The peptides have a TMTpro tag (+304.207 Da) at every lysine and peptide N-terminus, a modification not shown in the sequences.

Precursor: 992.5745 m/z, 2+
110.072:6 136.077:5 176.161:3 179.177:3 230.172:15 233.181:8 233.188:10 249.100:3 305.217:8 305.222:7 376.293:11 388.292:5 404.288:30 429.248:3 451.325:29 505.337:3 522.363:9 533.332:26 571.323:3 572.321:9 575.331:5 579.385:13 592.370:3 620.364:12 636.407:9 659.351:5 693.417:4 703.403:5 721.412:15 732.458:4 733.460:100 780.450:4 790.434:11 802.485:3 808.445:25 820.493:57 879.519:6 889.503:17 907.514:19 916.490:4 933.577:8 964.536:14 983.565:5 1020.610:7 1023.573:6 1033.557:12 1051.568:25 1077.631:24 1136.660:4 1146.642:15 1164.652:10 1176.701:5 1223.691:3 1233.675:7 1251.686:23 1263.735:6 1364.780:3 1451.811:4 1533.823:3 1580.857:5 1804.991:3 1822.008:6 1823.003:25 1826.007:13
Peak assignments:
y1 +K: 451.325
y2 +A: 522.363
y3 +G: 579.385
y4 +G: 636.407
y5 +P: 733.460
y6 +S: 820.493
y7 +I: 933.577
y8 +S: 1020.610
y9 +G: 1077.631
y10 +V: 1176.701
y11 +S: 1263.735
y12 +T: 1364.780
y13 +S: 1451.811
y14 +E: 1580.857
b1 +V: 404.288
b2 +E: 533.332
b3 +S: 620.364
b4 +T: 721.412
b5 +S: 808.445
b6 +V: 907.514
b7 +G: 964.536
b8 +S: 1051.568
b9 +I: 1164.652
b10 +S: 1251.686
b14: 1533.823
y6-H2O: 802.485
b4-H2O: 703.403
b5-H2O: 790.434
b6-H2O: 889.503
b8-H2O: 1033.557
b9-H2O: 1146.642
b10-H2O: 1233.675
a1: 376.293
a2: 505.337
a3: 592.370
a4: 693.417
a5: 780.450
a6: 879.519
a8: 1023.573
a9: 1136.660
a10: 1223.691
p-H2O^2: 983.565
whole tag: 305.217
Proposed peptide: VESTSVGSISPGGAK - secure
Formula: C73[13C]14H148N18[15N]4O29
Calculated mass: 1983.1134 Da
Mass error: +10.6 ppm
Intensity explained: 81%
Bond coverage: 14 of 14
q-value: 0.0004
Protein match: Band 4.1-like protein 3 (Epb41l3, Q9WV92)
Position in protein: 795-809
Species: Mus musculus
Measured neutral mass: 1983.134 Da
Order not fixed by the main ion series: none

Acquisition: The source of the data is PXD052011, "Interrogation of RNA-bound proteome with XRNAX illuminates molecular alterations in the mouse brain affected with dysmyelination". The sample was obtained from Mus musculus. Recorded for this sample: material: whole brain. Digest: trypsin. Precursors were fragmented using HCD; instrument: Q Exactive HF-X.